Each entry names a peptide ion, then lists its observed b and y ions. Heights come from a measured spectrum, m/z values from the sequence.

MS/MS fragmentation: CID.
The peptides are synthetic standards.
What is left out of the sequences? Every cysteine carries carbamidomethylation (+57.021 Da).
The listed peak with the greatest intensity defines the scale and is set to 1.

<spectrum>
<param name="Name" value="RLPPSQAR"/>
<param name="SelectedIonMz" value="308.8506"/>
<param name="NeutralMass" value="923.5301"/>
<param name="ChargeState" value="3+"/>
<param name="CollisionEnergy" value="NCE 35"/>
<ions>
<pt mz="175.1190" intensity="0.12" assignment="y1"/>
<pt mz="184.1263" intensity="0.12" assignment="b3 2+"/>
<pt mz="187.6110" intensity="0.06" assignment="y3 2+"/>
<pt mz="231.1270" intensity="0.23" assignment="y4 2+"/>
<pt mz="232.6526" intensity="0.21" assignment="b4 2+"/>
<pt mz="246.1561" intensity="0.90" assignment="y2"/>
<pt mz="270.1924" intensity="0.06" assignment="b2"/>
<pt mz="276.1686" intensity="0.88" assignment="b5 2+"/>
<pt mz="279.6534" intensity="0.29" assignment="y5 2+"/>
<pt mz="340.1979" intensity="0.31" assignment="b6 2+"/>
<pt mz="367.2452" intensity="0.75" assignment="b3"/>
<pt mz="374.2146" intensity="1.00" assignment="y3"/>
<pt mz="375.7165" intensity="0.23" assignment="b7 2+"/>
<pt mz="384.7218" intensity="0.08" assignment="y7 2+"/>
<pt mz="461.2467" intensity="0.31" assignment="y4"/>
<pt mz="551.3300" intensity="0.10" assignment="b5"/>
<pt mz="558.2994" intensity="0.04" assignment="y5"/>
</ions>
</spectrum>

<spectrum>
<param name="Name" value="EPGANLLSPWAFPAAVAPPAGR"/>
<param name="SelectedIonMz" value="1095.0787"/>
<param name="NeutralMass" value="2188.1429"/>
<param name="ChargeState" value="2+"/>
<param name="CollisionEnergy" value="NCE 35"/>
<ions>
<pt mz="400.2303" intensity="0.03" assignment="y4"/>
<pt mz="497.2831" intensity="0.33" assignment="y5"/>
<pt mz="568.3202" intensity="0.21" assignment="y6"/>
<pt mz="582.2882" intensity="0.02" assignment="b6"/>
<pt mz="655.8538" intensity="0.01" assignment="y13 2+"/>
<pt mz="667.3886" intensity="0.07" assignment="y7"/>
<pt mz="695.3723" intensity="0.06" assignment="b7"/>
<pt mz="704.3802" intensity="0.02" assignment="y14 2+"/>
<pt mz="738.4257" intensity="0.04" assignment="y8"/>
<pt mz="747.8962" intensity="0.07" assignment="y15 2+"/>
<pt mz="782.4043" intensity="0.09" assignment="b8"/>
<pt mz="809.4628" intensity="0.03" assignment="y9"/>
<pt mz="879.4570" intensity="0.01" assignment="b9"/>
<pt mz="906.5156" intensity="0.67" assignment="y10"/>
<pt mz="918.0018" intensity="0.02" assignment="y18 2+"/>
<pt mz="982.0311" intensity="0.03" assignment="y20 2+"/>
<pt mz="1030.5575" intensity="0.11" assignment="y21 2+"/>
<pt mz="1053.5840" intensity="0.30" assignment="y11"/>
<pt mz="1065.5364" intensity="0.05" assignment="b10"/>
<pt mz="1124.6211" intensity="0.15" assignment="y12"/>
<pt mz="1136.5735" intensity="0.05" assignment="b11"/>
<pt mz="1283.6418" intensity="0.16" assignment="b12"/>
<pt mz="1310.7004" intensity="0.04" assignment="y13"/>
<pt mz="1407.7532" intensity="1.00" assignment="y14"/>
<pt mz="1451.7318" intensity="0.01" assignment="b14"/>
<pt mz="1494.7852" intensity="0.62" assignment="y15"/>
<pt mz="1522.7689" intensity="0.02" assignment="b15"/>
<pt mz="1607.8693" intensity="0.15" assignment="y16"/>
<pt mz="1621.8373" intensity="0.08" assignment="b16"/>
<pt mz="1692.8744" intensity="0.15" assignment="b17"/>
<pt mz="1720.9534" intensity="0.03" assignment="y17"/>
<pt mz="1834.9962" intensity="0.01" assignment="y18"/>
</ions>
</spectrum>

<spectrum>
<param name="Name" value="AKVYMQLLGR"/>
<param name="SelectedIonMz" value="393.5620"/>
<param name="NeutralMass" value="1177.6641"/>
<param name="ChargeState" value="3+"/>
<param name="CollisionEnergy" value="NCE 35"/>
<ions>
<pt mz="173.1159" intensity="0.09" assignment="y3 2+"/>
<pt mz="175.1190" intensity="0.05" assignment="y1"/>
<pt mz="200.1394" intensity="0.11" assignment="b2"/>
<pt mz="229.6579" intensity="0.11" assignment="y4 2+"/>
<pt mz="231.6392" intensity="0.01" assignment="b4 2+"/>
<pt mz="232.1404" intensity="0.69" assignment="y2"/>
<pt mz="293.6872" intensity="0.14" assignment="y5 2+"/>
<pt mz="297.1594" intensity="0.11" assignment="b5 2+"/>
<pt mz="299.2078" intensity="0.02" assignment="b3"/>
<pt mz="345.2245" intensity="0.98" assignment="y3"/>
<pt mz="359.2074" intensity="0.16" assignment="y6 2+"/>
<pt mz="361.1887" intensity="1.00" assignment="b6 2+"/>
<pt mz="417.7307" intensity="0.78" assignment="b7 2+"/>
<pt mz="440.7391" intensity="0.21" assignment="y7 2+"/>
<pt mz="458.3085" intensity="0.78" assignment="y4"/>
<pt mz="462.2711" intensity="0.12" assignment="b4"/>
<pt mz="474.2728" intensity="0.62" assignment="b8 2+"/>
<pt mz="490.2733" intensity="0.22" assignment="y8 2+"/>
<pt mz="502.7835" intensity="0.03" assignment="b9 2+"/>
<pt mz="554.3208" intensity="0.04" assignment="y9 2+"/>
<pt mz="586.3671" intensity="0.10" assignment="y5"/>
<pt mz="593.3116" intensity="0.18" assignment="b5"/>
<pt mz="721.3702" intensity="0.23" assignment="b6"/>
<pt mz="834.4542" intensity="0.13" assignment="b7"/>
</ions>
</spectrum>

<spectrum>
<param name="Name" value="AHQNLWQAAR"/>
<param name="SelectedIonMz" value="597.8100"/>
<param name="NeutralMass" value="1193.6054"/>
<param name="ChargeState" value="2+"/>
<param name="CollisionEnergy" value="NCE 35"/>
<ions>
<pt mz="175.1190" intensity="0.09" assignment="y1"/>
<pt mz="209.1033" intensity="0.33" assignment="b2"/>
<pt mz="246.1561" intensity="0.06" assignment="y2"/>
<pt mz="317.1932" intensity="0.12" assignment="y3"/>
<pt mz="337.1619" intensity="0.21" assignment="b3"/>
<pt mz="375.6877" intensity="0.06" assignment="b6 2+"/>
<pt mz="445.2518" intensity="0.27" assignment="y4"/>
<pt mz="451.2048" intensity="0.12" assignment="b4"/>
<pt mz="475.2356" intensity="0.12" assignment="b8 2+"/>
<pt mz="493.7620" intensity="0.09" assignment="y8 2+"/>
<pt mz="510.7541" intensity="0.06" assignment="b9 2+"/>
<pt mz="562.2914" intensity="0.55" assignment="y9 2+"/>
<pt mz="564.2889" intensity="0.30" assignment="b5"/>
<pt mz="631.3311" intensity="0.39" assignment="y5"/>
<pt mz="744.4152" intensity="0.24" assignment="y6"/>
<pt mz="750.3682" intensity="0.12" assignment="b6"/>
<pt mz="858.4581" intensity="0.55" assignment="y7"/>
<pt mz="878.4268" intensity="0.09" assignment="b7"/>
<pt mz="949.4639" intensity="0.18" assignment="b8"/>
<pt mz="986.5167" intensity="1.00" assignment="y8"/>
<pt mz="1020.5010" intensity="0.15" assignment="b9"/>
</ions>
</spectrum>

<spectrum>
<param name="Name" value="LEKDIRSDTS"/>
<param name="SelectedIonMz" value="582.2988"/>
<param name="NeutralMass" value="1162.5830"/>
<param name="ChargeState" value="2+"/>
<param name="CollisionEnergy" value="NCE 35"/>
<ions>
<pt mz="207.0975" intensity="0.03" assignment="y2"/>
<pt mz="243.1339" intensity="0.09" assignment="b2"/>
<pt mz="371.2289" intensity="0.04" assignment="b3"/>
<pt mz="397.1880" intensity="0.02" assignment="y7 2+"/>
<pt mz="409.1565" intensity="0.06" assignment="y4"/>
<pt mz="461.2354" intensity="1.00" assignment="y8 2+"/>
<pt mz="479.2536" intensity="0.36" assignment="b8 2+"/>
<pt mz="486.2558" intensity="0.24" assignment="b4"/>
<pt mz="525.7567" intensity="0.19" assignment="y9 2+"/>
<pt mz="529.7775" intensity="0.27" assignment="b9 2+"/>
<pt mz="565.2576" intensity="0.43" assignment="y5"/>
<pt mz="599.3399" intensity="0.06" assignment="b5"/>
<pt mz="678.3417" intensity="0.36" assignment="y6"/>
<pt mz="755.4410" intensity="0.06" assignment="b6"/>
<pt mz="793.3687" intensity="0.47" assignment="y7"/>
<pt mz="842.4730" intensity="0.01" assignment="b7"/>
<pt mz="921.4636" intensity="0.29" assignment="y8"/>
<pt mz="957.5000" intensity="0.08" assignment="b8"/>
<pt mz="1050.5062" intensity="0.03" assignment="y9"/>
</ions>
</spectrum>

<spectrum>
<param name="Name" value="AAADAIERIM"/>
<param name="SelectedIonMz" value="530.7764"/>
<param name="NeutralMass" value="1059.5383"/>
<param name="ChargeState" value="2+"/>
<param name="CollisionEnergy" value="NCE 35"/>
<ions>
<pt mz="150.0583" intensity="0.03" assignment="y1"/>
<pt mz="214.1186" intensity="0.06" assignment="b3"/>
<pt mz="263.1424" intensity="0.23" assignment="y2"/>
<pt mz="329.1456" intensity="0.17" assignment="b4"/>
<pt mz="400.1827" intensity="1.00" assignment="b5"/>
<pt mz="419.2435" intensity="0.30" assignment="y3"/>
<pt mz="424.2207" intensity="0.06" assignment="y7 2+"/>
<pt mz="456.2509" intensity="0.55" assignment="b9 2+"/>
<pt mz="459.7393" intensity="0.17" assignment="y8 2+"/>
<pt mz="495.2579" intensity="0.08" assignment="y9 2+"/>
<pt mz="513.2667" intensity="0.48" assignment="b6"/>
<pt mz="548.2861" intensity="0.75" assignment="y4"/>
<pt mz="642.3093" intensity="0.14" assignment="b7"/>
<pt mz="661.3702" intensity="0.51" assignment="y5"/>
<pt mz="732.4073" intensity="0.22" assignment="y6"/>
<pt mz="798.4105" intensity="0.64" assignment="b8"/>
<pt mz="847.4342" intensity="0.18" assignment="y7"/>
<pt mz="911.4945" intensity="0.65" assignment="b9"/>
<pt mz="918.4713" intensity="0.12" assignment="y8"/>
</ions>
</spectrum>

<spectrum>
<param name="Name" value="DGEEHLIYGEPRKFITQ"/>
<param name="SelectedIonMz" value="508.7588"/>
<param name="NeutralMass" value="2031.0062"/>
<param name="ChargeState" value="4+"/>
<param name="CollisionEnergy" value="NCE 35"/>
<ions>
<pt mz="173.0557" intensity="0.02" assignment="b2"/>
<pt mz="284.6035" intensity="0.03" assignment="b5 2+"/>
<pt mz="302.0983" intensity="0.02" assignment="b3"/>
<pt mz="397.6876" intensity="0.02" assignment="b7 2+"/>
<pt mz="413.5558" intensity="0.12" assignment="y10 3+"/>
<pt mz="445.2664" intensity="0.48" assignment="y7 2+"/>
<pt mz="451.2505" intensity="0.01" assignment="y11 3+"/>
<pt mz="488.9452" intensity="0.06" assignment="y12 3+"/>
<pt mz="534.6315" intensity="0.06" assignment="y13 3+"/>
<pt mz="538.2984" intensity="0.21" assignment="y9 2+"/>
<pt mz="557.9424" intensity="0.02" assignment="b14 3+"/>
<pt mz="568.1998" intensity="0.02" assignment="b5"/>
<pt mz="572.2513" intensity="0.11" assignment="b10 2+"/>
<pt mz="577.6457" intensity="0.44" assignment="y14 3+"/>
<pt mz="619.8300" intensity="1.00" assignment="y10 2+"/>
<pt mz="620.7776" intensity="0.40" assignment="b11 2+"/>
<pt mz="629.3196" intensity="0.05" assignment="b16 3+"/>
<pt mz="639.6670" intensity="0.25" assignment="y16 3+"/>
<pt mz="676.3721" intensity="0.08" assignment="y11 2+"/>
<pt mz="681.2839" intensity="0.03" assignment="b6"/>
<pt mz="732.9141" intensity="0.02" assignment="y12 2+"/>
<pt mz="794.3679" intensity="0.03" assignment="b7"/>
</ions>
</spectrum>

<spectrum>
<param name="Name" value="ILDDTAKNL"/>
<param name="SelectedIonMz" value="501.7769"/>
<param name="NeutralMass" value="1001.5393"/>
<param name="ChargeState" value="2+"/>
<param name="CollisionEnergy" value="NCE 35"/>
<ions>
<pt mz="227.1754" intensity="0.30" assignment="b2"/>
<pt mz="246.1448" intensity="0.10" assignment="y2"/>
<pt mz="342.2024" intensity="0.08" assignment="b3"/>
<pt mz="374.2398" intensity="0.07" assignment="y3"/>
<pt mz="379.2082" intensity="0.02" assignment="b7 2+"/>
<pt mz="388.6929" intensity="0.01" assignment="y7 2+"/>
<pt mz="436.2296" intensity="0.30" assignment="b8 2+"/>
<pt mz="445.2769" intensity="0.15" assignment="y4"/>
<pt mz="457.2293" intensity="0.10" assignment="b4"/>
<pt mz="546.3246" intensity="0.08" assignment="y5"/>
<pt mz="558.2770" intensity="0.07" assignment="b5"/>
<pt mz="629.3141" intensity="0.10" assignment="b6"/>
<pt mz="661.3515" intensity="0.13" assignment="y6"/>
<pt mz="757.4091" intensity="0.17" assignment="b7"/>
<pt mz="776.3785" intensity="1.00" assignment="y7"/>
<pt mz="871.4520" intensity="0.21" assignment="b8"/>
<pt mz="889.4625" intensity="0.10" assignment="y8"/>
</ions>
</spectrum>

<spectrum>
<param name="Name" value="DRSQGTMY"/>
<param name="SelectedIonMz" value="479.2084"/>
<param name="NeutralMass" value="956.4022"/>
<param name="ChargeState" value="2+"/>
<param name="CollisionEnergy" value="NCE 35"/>
<ions>
<pt mz="182.0812" intensity="0.48" assignment="y1"/>
<pt mz="272.1353" intensity="0.06" assignment="b2"/>
<pt mz="313.1216" intensity="0.25" assignment="y2"/>
<pt mz="359.1674" intensity="0.02" assignment="b3"/>
<pt mz="388.6714" intensity="0.16" assignment="b7 2+"/>
<pt mz="414.1693" intensity="0.03" assignment="y3"/>
<pt mz="421.6949" intensity="0.02" assignment="y7 2+"/>
<pt mz="471.1908" intensity="0.46" assignment="y4"/>
<pt mz="487.2259" intensity="0.10" assignment="b4"/>
<pt mz="544.2474" intensity="0.05" assignment="b5"/>
<pt mz="599.2494" intensity="0.01" assignment="y5"/>
<pt mz="645.2951" intensity="0.31" assignment="b6"/>
<pt mz="686.2814" intensity="0.06" assignment="y6"/>
<pt mz="776.3356" intensity="1.00" assignment="b7"/>
</ions>
</spectrum>

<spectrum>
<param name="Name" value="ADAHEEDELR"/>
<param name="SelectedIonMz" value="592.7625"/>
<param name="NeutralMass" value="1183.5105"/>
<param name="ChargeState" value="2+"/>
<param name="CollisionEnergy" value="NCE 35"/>
<ions>
<pt mz="175.1190" intensity="0.02" assignment="y1"/>
<pt mz="288.2030" intensity="0.25" assignment="y2"/>
<pt mz="395.1674" intensity="0.08" assignment="b4"/>
<pt mz="417.2456" intensity="0.14" assignment="y3"/>
<pt mz="464.2120" intensity="0.35" assignment="y7 2+"/>
<pt mz="499.7305" intensity="1.00" assignment="y8 2+"/>
<pt mz="524.2100" intensity="0.09" assignment="b5"/>
<pt mz="532.2725" intensity="0.07" assignment="y4"/>
<pt mz="557.2440" intensity="0.04" assignment="y9 2+"/>
<pt mz="653.2526" intensity="0.05" assignment="b6"/>
<pt mz="661.3151" intensity="0.19" assignment="y5"/>
<pt mz="768.2795" intensity="0.12" assignment="b7"/>
<pt mz="790.3577" intensity="0.41" assignment="y6"/>
<pt mz="897.3221" intensity="0.18" assignment="b8"/>
<pt mz="927.4166" intensity="0.05" assignment="y7"/>
<pt mz="998.4537" intensity="0.01" assignment="y8"/>
<pt mz="1010.4061" intensity="0.03" assignment="b9"/>
</ions>
</spectrum>

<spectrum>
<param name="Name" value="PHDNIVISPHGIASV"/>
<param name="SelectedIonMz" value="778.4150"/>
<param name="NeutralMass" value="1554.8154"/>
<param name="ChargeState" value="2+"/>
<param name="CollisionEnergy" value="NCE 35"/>
<ions>
<pt mz="235.1190" intensity="0.08" assignment="b2"/>
<pt mz="350.1459" intensity="0.06" assignment="b3"/>
<pt mz="395.2163" intensity="0.01" assignment="b7 2+"/>
<pt mz="446.2609" intensity="0.03" assignment="y5"/>
<pt mz="464.1888" intensity="0.06" assignment="b4"/>
<pt mz="490.2822" intensity="0.02" assignment="y10 2+"/>
<pt mz="546.8242" intensity="0.02" assignment="y11 2+"/>
<pt mz="555.7881" intensity="0.05" assignment="b10 2+"/>
<pt mz="577.2729" intensity="0.32" assignment="b5"/>
<pt mz="583.3198" intensity="0.28" assignment="y6"/>
<pt mz="584.2989" intensity="0.25" assignment="b11 2+"/>
<pt mz="640.8409" intensity="0.43" assignment="b12 2+"/>
<pt mz="661.3591" intensity="0.09" assignment="y13 2+"/>
<pt mz="676.3413" intensity="1.00" assignment="b6"/>
<pt mz="680.3726" intensity="0.39" assignment="y7"/>
<pt mz="719.8755" intensity="0.31" assignment="b14 2+"/>
<pt mz="729.8886" intensity="0.19" assignment="y14 2+"/>
<pt mz="767.4046" intensity="0.42" assignment="y8"/>
<pt mz="789.4254" intensity="0.40" assignment="b7"/>
<pt mz="876.4574" intensity="0.28" assignment="b8"/>
<pt mz="880.4887" intensity="0.29" assignment="y9"/>
<pt mz="973.5101" intensity="0.02" assignment="b9"/>
<pt mz="979.5571" intensity="0.41" assignment="y10"/>
<pt mz="1092.6411" intensity="0.08" assignment="y11"/>
<pt mz="1110.5691" intensity="0.12" assignment="b10"/>
<pt mz="1167.5906" intensity="0.02" assignment="b11"/>
<pt mz="1206.6841" intensity="0.09" assignment="y12"/>
<pt mz="1280.6746" intensity="0.01" assignment="b12"/>
<pt mz="1321.7111" intensity="0.23" assignment="y13"/>
</ions>
</spectrum>

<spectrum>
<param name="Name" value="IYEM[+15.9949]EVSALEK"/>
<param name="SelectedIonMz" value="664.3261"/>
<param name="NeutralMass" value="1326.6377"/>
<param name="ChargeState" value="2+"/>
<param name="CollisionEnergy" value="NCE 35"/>
<ions>
<pt mz="274.1579" intensity="0.01" assignment="y5 2+"/>
<pt mz="276.1554" intensity="0.09" assignment="y2"/>
<pt mz="277.1547" intensity="0.20" assignment="b2"/>
<pt mz="323.6921" intensity="0.01" assignment="y6 2+"/>
<pt mz="388.2134" intensity="0.09" assignment="y7 2+"/>
<pt mz="389.2395" intensity="0.10" assignment="y3"/>
<pt mz="406.1973" intensity="0.09" assignment="b3"/>
<pt mz="460.2766" intensity="0.23" assignment="y4"/>
<pt mz="461.7311" intensity="0.04" assignment="y8 2+"/>
<pt mz="526.2524" intensity="0.26" assignment="y9 2+"/>
<pt mz="547.3086" intensity="0.73" assignment="y5"/>
<pt mz="553.2327" intensity="0.10" assignment="b4"/>
<pt mz="607.7841" intensity="0.59" assignment="y10 2+"/>
<pt mz="646.3770" intensity="0.81" assignment="y6"/>
<pt mz="682.2753" intensity="0.09" assignment="b5"/>
<pt mz="775.4196" intensity="0.31" assignment="y7"/>
<pt mz="781.3437" intensity="0.24" assignment="b6"/>
<pt mz="868.3757" intensity="0.07" assignment="b7"/>
<pt mz="922.4550" intensity="0.41" assignment="y8"/>
<pt mz="939.4128" intensity="0.09" assignment="b8"/>
<pt mz="1051.4976" intensity="1.00" assignment="y9"/>
<pt mz="1052.4968" intensity="0.36" assignment="b9"/>
<pt mz="1181.5394" intensity="0.19" assignment="b10"/>
<pt mz="1214.5609" intensity="0.09" assignment="y10"/>
</ions>
</spectrum>

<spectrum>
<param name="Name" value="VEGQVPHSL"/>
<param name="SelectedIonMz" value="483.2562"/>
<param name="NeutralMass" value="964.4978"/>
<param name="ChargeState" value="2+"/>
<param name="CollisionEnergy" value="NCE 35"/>
<ions>
<pt mz="219.1339" intensity="0.02" assignment="y2"/>
<pt mz="229.1183" intensity="0.40" assignment="b2"/>
<pt mz="286.1397" intensity="0.04" assignment="b3"/>
<pt mz="356.1928" intensity="0.04" assignment="y3"/>
<pt mz="369.2007" intensity="0.05" assignment="y7 2+"/>
<pt mz="374.1928" intensity="0.02" assignment="b7 2+"/>
<pt mz="414.1983" intensity="0.13" assignment="b4"/>
<pt mz="417.7089" intensity="0.12" assignment="b8 2+"/>
<pt mz="433.7220" intensity="0.41" assignment="y8 2+"/>
<pt mz="453.2456" intensity="0.52" assignment="y4"/>
<pt mz="513.2667" intensity="0.21" assignment="b5"/>
<pt mz="552.3140" intensity="0.22" assignment="y5"/>
<pt mz="680.3726" intensity="0.03" assignment="y6"/>
<pt mz="737.3940" intensity="1.00" assignment="y7"/>
<pt mz="747.3784" intensity="0.03" assignment="b7"/>
<pt mz="834.4105" intensity="0.01" assignment="b8"/>
<pt mz="866.4366" intensity="0.11" assignment="y8"/>
</ions>
</spectrum>

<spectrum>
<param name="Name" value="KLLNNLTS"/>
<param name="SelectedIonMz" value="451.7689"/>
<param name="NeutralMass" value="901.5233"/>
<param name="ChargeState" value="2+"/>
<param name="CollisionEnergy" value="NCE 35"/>
<ions>
<pt mz="207.0975" intensity="0.10" assignment="y2"/>
<pt mz="242.1863" intensity="0.01" assignment="b2"/>
<pt mz="320.1816" intensity="0.02" assignment="y3"/>
<pt mz="348.7238" intensity="0.05" assignment="b6 2+"/>
<pt mz="355.2704" intensity="0.05" assignment="b3"/>
<pt mz="399.2476" intensity="0.63" assignment="b7 2+"/>
<pt mz="434.2245" intensity="1.00" assignment="y4"/>
<pt mz="469.3133" intensity="0.02" assignment="b4"/>
<pt mz="548.2675" intensity="0.05" assignment="y5"/>
<pt mz="583.3562" intensity="0.03" assignment="b5"/>
<pt mz="661.3515" intensity="0.02" assignment="y6"/>
<pt mz="696.4403" intensity="0.26" assignment="b6"/>
<pt mz="797.4880" intensity="0.37" assignment="b7"/>
</ions>
</spectrum>